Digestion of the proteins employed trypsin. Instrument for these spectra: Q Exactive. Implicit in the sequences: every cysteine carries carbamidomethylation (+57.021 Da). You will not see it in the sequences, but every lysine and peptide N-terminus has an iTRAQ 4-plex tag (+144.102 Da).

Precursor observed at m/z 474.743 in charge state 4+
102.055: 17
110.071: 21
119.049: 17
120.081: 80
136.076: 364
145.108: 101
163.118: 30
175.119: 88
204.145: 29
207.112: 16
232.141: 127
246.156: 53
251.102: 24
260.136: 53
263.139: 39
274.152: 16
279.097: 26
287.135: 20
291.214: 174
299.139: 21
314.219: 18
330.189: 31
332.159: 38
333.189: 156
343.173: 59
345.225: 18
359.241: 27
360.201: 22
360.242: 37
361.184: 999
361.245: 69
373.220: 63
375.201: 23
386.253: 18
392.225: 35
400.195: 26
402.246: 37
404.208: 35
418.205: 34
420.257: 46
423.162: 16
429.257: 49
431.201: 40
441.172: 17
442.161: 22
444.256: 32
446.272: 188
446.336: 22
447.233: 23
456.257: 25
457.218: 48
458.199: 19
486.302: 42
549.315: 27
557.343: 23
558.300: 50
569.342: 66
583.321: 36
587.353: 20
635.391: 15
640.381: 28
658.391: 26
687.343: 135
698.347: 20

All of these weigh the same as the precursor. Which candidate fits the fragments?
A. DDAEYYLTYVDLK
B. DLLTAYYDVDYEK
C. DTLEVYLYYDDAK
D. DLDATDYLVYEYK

B

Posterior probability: 99%
Assignments:
Y immonium 136.076
y(1) 291.214
a(1) 232.141
tag ion 145.108
b(4)-H2O 569.342
b(2) 373.220
b(1) 260.136
y(2) 420.257
b(3) 486.302
y(2)-H2O 402.246
y(3) 583.321
b(5)-H2O 640.381
b(5) 658.391
int. YYD 442.161
y(4) 698.347
b(4) 587.353
a(2) 345.225
E immonium 102.055